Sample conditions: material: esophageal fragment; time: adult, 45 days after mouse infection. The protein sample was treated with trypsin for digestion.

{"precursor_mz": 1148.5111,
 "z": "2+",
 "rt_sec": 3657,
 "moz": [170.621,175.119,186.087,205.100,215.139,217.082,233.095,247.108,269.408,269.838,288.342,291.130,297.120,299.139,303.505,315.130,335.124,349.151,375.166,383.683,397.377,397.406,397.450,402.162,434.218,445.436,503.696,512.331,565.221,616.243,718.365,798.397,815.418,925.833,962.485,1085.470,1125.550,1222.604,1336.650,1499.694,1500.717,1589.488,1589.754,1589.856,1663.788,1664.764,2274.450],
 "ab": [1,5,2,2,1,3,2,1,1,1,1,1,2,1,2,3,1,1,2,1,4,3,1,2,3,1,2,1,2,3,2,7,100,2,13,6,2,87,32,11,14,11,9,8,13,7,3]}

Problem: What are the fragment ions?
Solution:
m/z 175.119: y1
m/z 434.218: y4
m/z 718.365: y8
m/z 815.418: y9
m/z 962.485: y10
m/z 1125.550: y11
m/z 1222.604: y12
m/z 1336.650: y13
m/z 233.095: b2
m/z 798.397: y9-NH3
m/z 616.243: b6-H2O
m/z 205.100: a2
m/z 186.087: internal-GQ
m/z 217.082: internal-SE
m/z 297.120: internal-EGQ-H2O
m/z 315.130: internal-EGQ
m/z 349.151: internal-GQY
m/z 375.166: internal-YNP
m/z 402.162: internal-SEGQ

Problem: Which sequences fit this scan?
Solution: TMSEGQYYNPYFPGGGIGMAR
Match confidence: 99%
Other candidates: nothing close

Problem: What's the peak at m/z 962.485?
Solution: It is y10 at m/z 962.485: the last 10 residues (FPGGGIGMAR), charge 1+.

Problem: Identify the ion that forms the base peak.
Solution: Peak m/z 815.418 -> y9: the last 9 residues (PGGGIGMAR), charge 1+.

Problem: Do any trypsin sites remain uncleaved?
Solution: None present.

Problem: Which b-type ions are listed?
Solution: b2.